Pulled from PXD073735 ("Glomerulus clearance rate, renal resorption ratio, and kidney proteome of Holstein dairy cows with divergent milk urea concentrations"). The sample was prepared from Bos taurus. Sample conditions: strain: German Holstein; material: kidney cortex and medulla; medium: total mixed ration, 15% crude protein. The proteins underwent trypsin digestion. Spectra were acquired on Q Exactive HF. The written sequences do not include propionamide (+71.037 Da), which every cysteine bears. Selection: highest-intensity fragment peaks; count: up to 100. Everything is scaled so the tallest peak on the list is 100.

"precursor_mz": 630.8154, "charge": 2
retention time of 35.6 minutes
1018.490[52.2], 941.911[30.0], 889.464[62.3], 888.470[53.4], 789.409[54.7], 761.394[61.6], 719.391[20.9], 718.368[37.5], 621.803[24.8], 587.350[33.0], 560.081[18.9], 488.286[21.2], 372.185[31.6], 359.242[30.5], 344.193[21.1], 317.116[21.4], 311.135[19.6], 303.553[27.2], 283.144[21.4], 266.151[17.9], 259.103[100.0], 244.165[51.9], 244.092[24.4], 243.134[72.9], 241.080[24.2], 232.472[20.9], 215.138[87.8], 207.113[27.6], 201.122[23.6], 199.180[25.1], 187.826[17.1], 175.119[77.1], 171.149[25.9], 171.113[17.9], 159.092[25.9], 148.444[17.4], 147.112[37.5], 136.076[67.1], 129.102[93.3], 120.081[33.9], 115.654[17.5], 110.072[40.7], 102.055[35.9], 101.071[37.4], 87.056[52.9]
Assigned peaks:
  101.071 imm. Q
  102.055 imm. E
  175.119 y1
  215.138 a2
  243.134 b2
  359.242 y3
  488.286 y4
  587.350 y5
  621.803 precursor-H2O++
  761.394 y6
  889.464 y7
  1018.490 y8
ID: LEEQCVEALR (prob. 99%)
Mods: only the fixed ones
Theoretical neutral mass: 1259.6180 Da
Precursor mass error: -1.4 ppm
Explained intensity: 35%
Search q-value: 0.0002
Precursor neutral mass: 1259.616 Da
Order not shown by the fragments: L1-E2, A8-L9